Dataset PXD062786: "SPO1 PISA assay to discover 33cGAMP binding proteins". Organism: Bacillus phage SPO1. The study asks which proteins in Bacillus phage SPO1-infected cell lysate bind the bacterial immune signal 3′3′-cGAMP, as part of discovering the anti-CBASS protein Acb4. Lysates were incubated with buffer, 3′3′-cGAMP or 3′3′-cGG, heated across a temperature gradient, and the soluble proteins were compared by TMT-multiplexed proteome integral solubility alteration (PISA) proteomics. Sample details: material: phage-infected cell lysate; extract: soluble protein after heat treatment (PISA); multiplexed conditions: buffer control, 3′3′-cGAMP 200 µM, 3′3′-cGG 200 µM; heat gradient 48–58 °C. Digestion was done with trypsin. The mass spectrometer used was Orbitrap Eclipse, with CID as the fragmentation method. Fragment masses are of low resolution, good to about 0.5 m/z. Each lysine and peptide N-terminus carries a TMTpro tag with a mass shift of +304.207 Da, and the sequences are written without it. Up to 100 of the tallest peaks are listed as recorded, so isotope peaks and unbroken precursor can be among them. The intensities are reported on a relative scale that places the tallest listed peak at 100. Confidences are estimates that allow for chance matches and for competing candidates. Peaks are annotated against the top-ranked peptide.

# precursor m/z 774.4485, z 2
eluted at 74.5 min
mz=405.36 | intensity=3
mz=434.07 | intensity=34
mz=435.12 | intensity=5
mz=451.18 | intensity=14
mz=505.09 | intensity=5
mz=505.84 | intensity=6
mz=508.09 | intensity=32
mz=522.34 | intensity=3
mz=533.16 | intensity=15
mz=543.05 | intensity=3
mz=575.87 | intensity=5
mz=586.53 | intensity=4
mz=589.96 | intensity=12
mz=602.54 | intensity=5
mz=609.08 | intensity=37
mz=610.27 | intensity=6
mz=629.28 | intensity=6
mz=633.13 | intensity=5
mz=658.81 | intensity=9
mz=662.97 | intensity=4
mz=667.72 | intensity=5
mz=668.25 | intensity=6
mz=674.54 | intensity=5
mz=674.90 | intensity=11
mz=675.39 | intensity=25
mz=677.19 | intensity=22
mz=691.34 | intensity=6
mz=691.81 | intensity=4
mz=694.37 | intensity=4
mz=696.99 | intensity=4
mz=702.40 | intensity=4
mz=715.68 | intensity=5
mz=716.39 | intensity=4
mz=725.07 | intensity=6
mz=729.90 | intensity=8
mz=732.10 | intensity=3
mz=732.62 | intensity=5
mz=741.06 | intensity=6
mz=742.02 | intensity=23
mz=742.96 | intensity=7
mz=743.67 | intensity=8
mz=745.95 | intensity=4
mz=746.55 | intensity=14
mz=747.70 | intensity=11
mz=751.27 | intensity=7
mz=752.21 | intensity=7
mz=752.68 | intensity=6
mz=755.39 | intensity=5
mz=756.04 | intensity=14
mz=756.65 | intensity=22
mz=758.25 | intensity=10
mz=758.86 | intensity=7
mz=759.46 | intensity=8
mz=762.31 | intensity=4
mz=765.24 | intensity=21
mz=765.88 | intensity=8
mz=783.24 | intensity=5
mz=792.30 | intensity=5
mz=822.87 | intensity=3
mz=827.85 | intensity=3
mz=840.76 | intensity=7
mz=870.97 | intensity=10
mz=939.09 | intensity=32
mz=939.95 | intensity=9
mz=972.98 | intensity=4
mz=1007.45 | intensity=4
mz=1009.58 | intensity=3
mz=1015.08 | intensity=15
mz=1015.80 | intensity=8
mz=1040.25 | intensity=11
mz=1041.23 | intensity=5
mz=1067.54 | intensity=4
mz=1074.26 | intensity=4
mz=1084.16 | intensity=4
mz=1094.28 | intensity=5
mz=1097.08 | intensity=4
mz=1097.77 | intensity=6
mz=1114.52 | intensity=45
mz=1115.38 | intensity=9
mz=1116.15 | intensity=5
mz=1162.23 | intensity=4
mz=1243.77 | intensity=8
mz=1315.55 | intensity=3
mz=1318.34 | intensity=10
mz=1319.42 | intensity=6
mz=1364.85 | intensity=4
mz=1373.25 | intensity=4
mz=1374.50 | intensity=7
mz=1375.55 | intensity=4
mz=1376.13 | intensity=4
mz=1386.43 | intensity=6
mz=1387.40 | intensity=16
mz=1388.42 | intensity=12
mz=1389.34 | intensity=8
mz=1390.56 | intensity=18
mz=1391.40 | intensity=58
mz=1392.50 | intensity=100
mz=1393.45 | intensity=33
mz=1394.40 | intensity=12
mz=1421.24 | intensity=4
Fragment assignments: 451.18: y1+ +K, 508.09: y2+ +G, 609.08: y3+ +T, 1114.52: y8+, 434.07: b1+ +E, 533.16: b2+ +V, 589.96: b3+ +G, 677.19: b4+ +S, 939.09: b6+ +VY, 1040.25: b7+ +T, 758.25: b5-H2O+, 505.09: a2+, 765.24: parent-H2O++, 435.12: b1+ iso1, 610.27: y3+ iso1, 939.95: b6+ iso1, 1041.23: b7+ iso1, 1115.38: y8+ iso1
Best hit: EVGSVYTGK, probability 0.98
Modifications: only the fixed ones
Calculated monoisotopic mass: 1546.8852 Da
Bonds covered: 7 of 8
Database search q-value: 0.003
Observed mass: 1546.882 Da
Peptide ends: one end was not made by the enzyme